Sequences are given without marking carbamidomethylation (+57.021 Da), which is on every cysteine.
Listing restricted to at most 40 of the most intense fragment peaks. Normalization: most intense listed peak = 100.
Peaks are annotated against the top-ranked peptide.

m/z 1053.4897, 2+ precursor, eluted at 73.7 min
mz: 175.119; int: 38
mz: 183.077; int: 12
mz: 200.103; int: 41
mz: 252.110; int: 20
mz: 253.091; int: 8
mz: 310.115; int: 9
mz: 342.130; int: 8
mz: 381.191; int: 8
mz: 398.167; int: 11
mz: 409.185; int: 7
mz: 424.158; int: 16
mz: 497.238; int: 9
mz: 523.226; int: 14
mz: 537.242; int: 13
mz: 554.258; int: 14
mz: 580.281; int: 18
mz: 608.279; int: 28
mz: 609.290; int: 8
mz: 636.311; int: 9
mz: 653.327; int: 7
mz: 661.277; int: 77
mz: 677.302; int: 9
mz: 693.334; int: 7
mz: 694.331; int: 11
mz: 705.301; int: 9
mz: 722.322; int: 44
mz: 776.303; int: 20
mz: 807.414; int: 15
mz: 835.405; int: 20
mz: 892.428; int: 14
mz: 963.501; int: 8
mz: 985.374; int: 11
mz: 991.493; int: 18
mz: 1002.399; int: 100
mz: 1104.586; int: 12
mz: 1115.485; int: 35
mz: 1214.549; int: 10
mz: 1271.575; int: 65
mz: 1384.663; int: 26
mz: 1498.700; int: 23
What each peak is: 175.119: y1 +R | 661.277: y4 +CYY | 776.303: y5 +D | 1002.399: y7 +PE | 1115.485: y8 +I | 1214.549: y9 +V | 1271.575: y10 +G | 1384.663: y11 +I | 1498.700: y12 +N | 200.103: b2 +AQ | 608.279: b6 | 722.322: b7 +N | 835.405: b8 +I | 892.428: b9 +G | 991.493: b10 +V | 1104.586: b11 +I | 985.374: y7-NH3 | 183.077: b2-NH3 | 705.301: b7-NH3 | 580.281: a6 | 694.331: a7 | 807.414: a8 | 963.501: a10 | 252.110: internal-HN | 253.091: internal-DH | 310.115: internal-GDH | 342.130: internal-PED | 409.185: internal-VGDH | 424.158: internal-GDHN
Top hit: AQVGDHNIGVIPEDCYYR
ID confidence: 99%
Alternative assignments: none close
Molecular formula: C91H136N26O30S | Theoretical neutral mass: 2104.9636 Da | Precursor error: +0.6 ppm | Bonds covered: 10 of 17 | Protein's organism: Proteus mirabilis | Measured neutral mass: 2104.965 Da | Order not fixed by the main ion series: A1-Q2, V3-H6, P12-E13, C15-Y17

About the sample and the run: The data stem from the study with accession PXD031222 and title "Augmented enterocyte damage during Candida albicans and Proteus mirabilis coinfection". Species in the dataset: Candida albicans and Proteus mirabilis HI4320. Sample conditions: strain: HI4320; medium: KBM cell culture medium; treatment: none (unconditioned medium); time: 5 h. Cleaved with trypsin. The data come from Q Exactive HF.